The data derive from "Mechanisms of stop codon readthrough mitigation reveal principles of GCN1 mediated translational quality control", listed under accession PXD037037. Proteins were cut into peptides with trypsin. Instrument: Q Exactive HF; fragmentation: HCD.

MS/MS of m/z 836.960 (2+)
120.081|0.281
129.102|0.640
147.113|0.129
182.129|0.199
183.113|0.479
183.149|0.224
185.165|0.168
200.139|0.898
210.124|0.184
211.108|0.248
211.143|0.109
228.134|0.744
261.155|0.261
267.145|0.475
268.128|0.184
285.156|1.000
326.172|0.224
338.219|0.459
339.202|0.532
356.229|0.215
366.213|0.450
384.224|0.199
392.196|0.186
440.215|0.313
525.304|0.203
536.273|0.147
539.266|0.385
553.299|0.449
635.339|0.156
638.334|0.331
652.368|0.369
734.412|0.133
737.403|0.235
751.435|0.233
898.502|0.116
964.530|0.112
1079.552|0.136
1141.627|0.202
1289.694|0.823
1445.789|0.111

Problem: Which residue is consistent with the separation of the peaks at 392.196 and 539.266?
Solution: The peaks are 147.070 apart, matching phenylalanine (F) with residue mass 147.068.

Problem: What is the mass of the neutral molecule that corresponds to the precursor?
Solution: Evaluating 2 × (m/z − 1.00728) gives 1671.905 Da.

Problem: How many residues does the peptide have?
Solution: The peptide has 15 residues.

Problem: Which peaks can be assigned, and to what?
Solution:
- 147.113: y1
- 261.155: y2
- 392.196: y3
- 539.266: y4
- 638.334: y5
- 737.403: y6
- 964.530: y8
- 1079.552: y9
- 1289.694: y11
- 1445.789: y13
- 228.134: b2
- 285.156: b3
- 384.224: b4
- 129.102: y1-H2O
- 210.124: b2-H2O
- 211.108: b2-NH3
- 267.145: b3-H2O
- 268.128: b3-NH3
- 366.213: b4-H2O
- 200.139: a2
- 356.229: a4
- 183.149: int(PL-CO)
- 211.143: int(PL)
- 326.172: int(PLD)
- 440.215: int(PLDN)
- 553.299: int(PLDNI)
- 652.368: int(PLDNIV)
- 120.081: Imm-F

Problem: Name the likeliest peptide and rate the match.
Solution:
1. QVGVPLDNIVVFMNK (0.99)

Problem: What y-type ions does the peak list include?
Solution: y1, y2, y3, y4, y5, y6, y8, y9, y11 and y13.

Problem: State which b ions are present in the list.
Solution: b2, b3 and b4.

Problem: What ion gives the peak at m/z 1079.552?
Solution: m/z 1079.552 is labelled y9, which refers to the last 9 residues (DNIVVFMNK), charge 1+.